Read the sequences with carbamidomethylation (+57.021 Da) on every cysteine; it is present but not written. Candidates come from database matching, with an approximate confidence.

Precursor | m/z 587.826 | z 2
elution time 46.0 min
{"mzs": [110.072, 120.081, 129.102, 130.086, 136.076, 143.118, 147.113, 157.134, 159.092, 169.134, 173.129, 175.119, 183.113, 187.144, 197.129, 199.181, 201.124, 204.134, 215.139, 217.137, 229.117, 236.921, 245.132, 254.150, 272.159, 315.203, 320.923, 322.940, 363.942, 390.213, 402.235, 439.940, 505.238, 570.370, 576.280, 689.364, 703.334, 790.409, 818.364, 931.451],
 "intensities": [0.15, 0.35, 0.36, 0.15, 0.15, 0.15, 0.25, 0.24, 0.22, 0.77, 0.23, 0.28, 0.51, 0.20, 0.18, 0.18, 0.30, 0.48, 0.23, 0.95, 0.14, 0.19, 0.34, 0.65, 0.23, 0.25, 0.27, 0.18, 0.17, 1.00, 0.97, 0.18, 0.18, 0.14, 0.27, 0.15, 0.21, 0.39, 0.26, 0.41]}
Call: none found
Precursor neutral mass: 1173.637 Da

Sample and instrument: The sample was sourced from Arabidopsis thaliana. Experimental condition: material: 7-day-old seedling lysate. Peptides were generated by digestion with trypsin. Source instrument: Q Exactive HF-X.